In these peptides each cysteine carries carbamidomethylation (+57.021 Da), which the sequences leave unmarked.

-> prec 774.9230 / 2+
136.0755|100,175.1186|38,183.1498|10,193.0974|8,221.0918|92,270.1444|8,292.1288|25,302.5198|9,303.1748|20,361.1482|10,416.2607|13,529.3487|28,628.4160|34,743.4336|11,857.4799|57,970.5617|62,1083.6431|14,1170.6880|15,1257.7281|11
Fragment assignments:
136.0755,imm. Y
175.1186,y1
193.0974,a2
221.0918,b2
292.1288,b3
303.1748,y2
361.1482,b4-H2O
416.2607,y3
529.3487,y4
628.4160,y5
743.4336,y6
857.4799,y7
970.5617,y8
1083.6431,y9
1170.6880,y10
1257.7281,y11
Best candidate: YGASSLLNDVLLQR (confidence 99%)
Modifications: none; Molecular formula: C68H113N19O22; Theoretical neutral mass: 1547.8308 Da; Precursor error: +0.4 ppm; Cleavages seen: 12 of 13; Precursor neutral mass: 1547.831 Da; Residues the ladder does not order: Y1-G2

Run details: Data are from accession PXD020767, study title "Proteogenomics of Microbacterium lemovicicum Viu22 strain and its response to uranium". The sample originates from Microbacterium sp. LEw-1055. Sample conditions: strain: Viu22. The protease here was trypsin. MS used: Q Exactive HF.